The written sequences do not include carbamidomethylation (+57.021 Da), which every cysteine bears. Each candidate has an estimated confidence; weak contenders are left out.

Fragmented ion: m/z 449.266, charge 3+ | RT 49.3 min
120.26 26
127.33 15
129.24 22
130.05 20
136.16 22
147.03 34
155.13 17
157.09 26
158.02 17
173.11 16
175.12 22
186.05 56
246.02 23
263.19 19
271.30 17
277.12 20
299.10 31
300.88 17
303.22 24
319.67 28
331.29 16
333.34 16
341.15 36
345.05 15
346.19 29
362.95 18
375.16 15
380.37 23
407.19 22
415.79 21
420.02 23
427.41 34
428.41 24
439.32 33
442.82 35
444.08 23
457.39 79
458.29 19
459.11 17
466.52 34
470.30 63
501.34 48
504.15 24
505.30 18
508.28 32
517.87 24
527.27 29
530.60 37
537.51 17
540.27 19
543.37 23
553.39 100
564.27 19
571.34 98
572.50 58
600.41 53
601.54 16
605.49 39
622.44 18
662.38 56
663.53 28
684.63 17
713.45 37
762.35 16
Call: RAIETLGPTFIK, probability 99%
Calculated mass: 1344.7765 Da; Precursor neutral mass: 1344.776 Da
What each peak is:
ion	m/z
y1	147.03
y5^2	303.22
b3	341.15
y3	407.19
b8^2	420.02
b4 or b9^2	470.30
y4	508.28
b5	571.34
b11^2	600.41
y5	605.49
y6	662.38
y6 isotope	663.53

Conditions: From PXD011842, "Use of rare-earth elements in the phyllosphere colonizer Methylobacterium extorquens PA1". The sample was sourced from Methylorubrum extorquens PA1. Experimental condition: strain: PA1; material: bacterial cells. Proteolytic enzyme: trypsin. Spectra from Orbitrap Fusion, fragmentation method HCD. Fragment masses are of low resolution, good to about 0.5 m/z.